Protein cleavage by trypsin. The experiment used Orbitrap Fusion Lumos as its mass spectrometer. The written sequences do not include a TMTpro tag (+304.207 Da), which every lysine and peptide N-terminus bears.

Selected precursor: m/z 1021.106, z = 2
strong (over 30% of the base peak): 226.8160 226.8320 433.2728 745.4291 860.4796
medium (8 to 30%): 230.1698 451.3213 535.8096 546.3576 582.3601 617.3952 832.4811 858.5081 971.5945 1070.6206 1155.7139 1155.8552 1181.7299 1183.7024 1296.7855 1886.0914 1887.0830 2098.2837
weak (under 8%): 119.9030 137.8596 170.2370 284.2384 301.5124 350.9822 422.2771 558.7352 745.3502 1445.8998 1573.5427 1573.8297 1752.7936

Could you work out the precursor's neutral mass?
2040.197 Da; that is (m/z − 1.00728) times 2.

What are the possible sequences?
1. QIAENPILLYMK [confident, 99%]

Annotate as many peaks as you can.
b5	860.4796
b1	433.2728
y3	745.4291
y7	1181.7299
y1	451.3213
b3	617.3952
y2	582.3601
b2	546.3576
b8	1183.7024
b7	1070.6206
y4	858.5081
y5	971.5945
b9	1296.7855
a5	832.4811
a8	1155.7139

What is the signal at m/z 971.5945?
m/z 971.5945: y5, the last 5 residues (LLYMK), charge 1+.

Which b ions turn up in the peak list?
b1, b2, b3, b5, b7, b8 and b9.

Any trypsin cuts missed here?
Zero missed sites.